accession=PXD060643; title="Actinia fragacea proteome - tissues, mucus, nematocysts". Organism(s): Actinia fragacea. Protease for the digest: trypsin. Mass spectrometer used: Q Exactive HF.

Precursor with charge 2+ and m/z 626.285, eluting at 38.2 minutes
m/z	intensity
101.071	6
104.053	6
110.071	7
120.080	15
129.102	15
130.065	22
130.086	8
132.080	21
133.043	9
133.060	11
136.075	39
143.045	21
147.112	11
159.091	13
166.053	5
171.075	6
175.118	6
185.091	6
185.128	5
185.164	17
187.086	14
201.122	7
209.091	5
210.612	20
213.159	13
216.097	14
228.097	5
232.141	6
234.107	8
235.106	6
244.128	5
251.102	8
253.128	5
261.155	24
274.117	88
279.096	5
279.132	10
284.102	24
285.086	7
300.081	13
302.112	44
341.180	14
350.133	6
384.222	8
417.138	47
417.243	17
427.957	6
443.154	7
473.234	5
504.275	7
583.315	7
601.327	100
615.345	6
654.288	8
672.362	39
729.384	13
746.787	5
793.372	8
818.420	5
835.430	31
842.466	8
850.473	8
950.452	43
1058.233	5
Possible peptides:
#1 DWDYAPSGVNK (0.99)
Backbone bonds with an ion: 8 of 10
Labelled peaks:
101.071	6	?
104.053	6	?
110.071	7	?
120.080	15	?
129.102	15	y1-H2O
130.065	22	?
130.086	8	y1-NH3
132.080	21	?
133.043	9	?
133.060	11	?
136.075	39	imm Y
143.045	21	?
147.112	11	y1
159.091	13	imm W
166.053	5	?
171.075	6	?
175.118	6	?
185.091	6	internal-PS
185.128	5	?
185.164	17	?
187.086	14	?
201.122	7	?
209.091	5	?
210.612	20	?
213.159	13	?
216.097	14	?
228.097	5	?
232.141	6	?
234.107	8	?
235.106	6	internal-YA
244.128	5	y2-NH3
251.102	8	internal-DY-CO
253.128	5	?
261.155	24	y2
274.117	88	a2
279.096	5	internal-DY
279.132	10	?
284.102	24	b2-H2O
285.086	7	?
300.081	13	?
302.112	44	b2
341.180	14	internal-PSGV
350.133	6	internal-DYA
384.222	8	?
417.138	47	b3
417.243	17	y4
427.957	6	?
443.154	7	?
473.234	5	?
504.275	7	y5
583.315	7	y6-H2O
601.327	100	y6
615.345	6	?
654.288	8	?
672.362	39	y7
729.384	13	?
746.787	5	?
793.372	8	?
818.420	5	?
835.430	31	y8
842.466	8	?
850.473	8	?
950.452	43	y9
1058.233	5	?